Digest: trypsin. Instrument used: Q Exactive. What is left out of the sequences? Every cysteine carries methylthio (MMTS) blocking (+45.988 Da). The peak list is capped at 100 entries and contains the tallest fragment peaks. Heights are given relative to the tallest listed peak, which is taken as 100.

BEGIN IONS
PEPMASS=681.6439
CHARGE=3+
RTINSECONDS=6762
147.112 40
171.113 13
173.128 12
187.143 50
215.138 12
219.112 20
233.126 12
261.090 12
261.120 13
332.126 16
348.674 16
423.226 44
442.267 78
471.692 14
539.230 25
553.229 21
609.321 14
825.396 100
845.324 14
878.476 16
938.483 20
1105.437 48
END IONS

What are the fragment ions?
y1 +K = 147.112, y3 +FE = 423.226, y5 +SV = 609.321, y7 +SE = 825.396, y8 +I = 938.483, b6++ = 348.674, b7 +C = 845.324, b8++ +P = 471.692, b9 +Y = 1105.437, b9++ = 553.229, int(PY-CO) = 233.126, int(PY) = 261.120

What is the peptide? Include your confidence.
KVTDHDCPYISESVFEK
Probability correct: 99%

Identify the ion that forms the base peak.
The ion y7 accounts for m/z 825.396: the last 7 residues (SESVFEK), charge 1+.